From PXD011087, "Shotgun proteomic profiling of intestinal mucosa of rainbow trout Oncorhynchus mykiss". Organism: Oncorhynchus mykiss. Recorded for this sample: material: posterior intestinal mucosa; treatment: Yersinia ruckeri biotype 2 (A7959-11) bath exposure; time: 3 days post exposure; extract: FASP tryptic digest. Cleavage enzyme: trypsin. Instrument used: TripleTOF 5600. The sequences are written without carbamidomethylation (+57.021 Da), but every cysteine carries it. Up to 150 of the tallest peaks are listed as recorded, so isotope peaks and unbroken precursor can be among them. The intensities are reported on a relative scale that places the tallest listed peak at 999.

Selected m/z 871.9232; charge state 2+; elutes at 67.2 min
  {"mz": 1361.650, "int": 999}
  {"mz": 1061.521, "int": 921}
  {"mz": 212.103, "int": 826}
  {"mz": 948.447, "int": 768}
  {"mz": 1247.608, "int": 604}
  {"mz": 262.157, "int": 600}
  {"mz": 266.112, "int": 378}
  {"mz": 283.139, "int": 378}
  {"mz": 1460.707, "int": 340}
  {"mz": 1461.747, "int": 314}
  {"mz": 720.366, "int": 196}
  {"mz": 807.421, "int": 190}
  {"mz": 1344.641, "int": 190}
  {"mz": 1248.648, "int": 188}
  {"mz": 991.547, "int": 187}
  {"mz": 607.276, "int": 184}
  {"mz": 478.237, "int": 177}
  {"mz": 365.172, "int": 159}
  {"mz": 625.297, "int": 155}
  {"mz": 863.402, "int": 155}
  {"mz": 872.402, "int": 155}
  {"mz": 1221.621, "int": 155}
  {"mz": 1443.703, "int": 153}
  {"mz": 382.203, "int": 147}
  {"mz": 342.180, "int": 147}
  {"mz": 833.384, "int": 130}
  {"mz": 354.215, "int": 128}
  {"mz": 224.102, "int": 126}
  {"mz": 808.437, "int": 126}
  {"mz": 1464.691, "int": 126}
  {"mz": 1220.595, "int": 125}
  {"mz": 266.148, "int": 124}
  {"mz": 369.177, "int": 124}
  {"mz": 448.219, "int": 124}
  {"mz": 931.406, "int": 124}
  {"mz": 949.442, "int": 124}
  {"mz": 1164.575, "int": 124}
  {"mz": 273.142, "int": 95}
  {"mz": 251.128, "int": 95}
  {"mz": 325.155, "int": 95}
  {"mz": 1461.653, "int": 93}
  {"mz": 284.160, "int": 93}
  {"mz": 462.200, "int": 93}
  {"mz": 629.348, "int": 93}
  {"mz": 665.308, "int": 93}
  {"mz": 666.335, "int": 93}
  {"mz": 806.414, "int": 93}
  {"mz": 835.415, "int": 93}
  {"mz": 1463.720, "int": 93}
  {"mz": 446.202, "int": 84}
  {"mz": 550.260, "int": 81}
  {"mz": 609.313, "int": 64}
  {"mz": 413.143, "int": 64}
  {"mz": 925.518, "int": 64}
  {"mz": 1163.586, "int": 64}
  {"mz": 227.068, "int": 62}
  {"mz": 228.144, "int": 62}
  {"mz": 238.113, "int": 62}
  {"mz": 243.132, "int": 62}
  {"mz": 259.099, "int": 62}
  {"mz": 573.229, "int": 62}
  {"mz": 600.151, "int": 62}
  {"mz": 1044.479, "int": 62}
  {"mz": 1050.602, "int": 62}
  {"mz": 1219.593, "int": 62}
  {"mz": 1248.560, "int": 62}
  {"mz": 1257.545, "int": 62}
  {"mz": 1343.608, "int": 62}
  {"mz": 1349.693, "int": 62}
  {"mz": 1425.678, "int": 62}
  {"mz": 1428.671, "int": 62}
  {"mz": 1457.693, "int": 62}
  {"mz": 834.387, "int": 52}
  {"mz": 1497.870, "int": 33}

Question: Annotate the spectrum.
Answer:
- y5, 607.276
- y6, 720.366
- y8, 948.447
- y9, 1061.521
- y10, 1247.608
- y11, 1361.650
- y12, 1460.707
- b2, 212.103
- b3, 283.139
- b4, 382.203
- y8-NH3, 931.406
- y9-NH3, 1044.479
- y11-H2O, 1343.608
- y11-NH3, 1344.641
- y12-NH3, 1443.703
- b3-NH3, 266.112
- b5-H2O, 478.237
- b6-NH3, 665.308
- b13-H2O, 1463.720
- b13-NH3, 1464.691
- a4, 354.215
- parent-NH3(2+), 863.402
- internal-INN, 342.180
- y8 iso1, 949.442

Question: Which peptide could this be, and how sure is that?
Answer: NPAVNWINNLETDSR - 99%

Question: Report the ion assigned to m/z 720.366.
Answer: Assignment for m/z 720.366: y6, i.e. the last 6 residues (LETDSR), charge 1+.

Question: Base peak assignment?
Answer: Peak at m/z 1361.650, assigned y11: the last 11 residues (NWINNLETDSR), charge 1+.

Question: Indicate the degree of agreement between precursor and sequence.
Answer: The theoretical value, m/z 871.9265, yields a relative error of -3.7 ppm.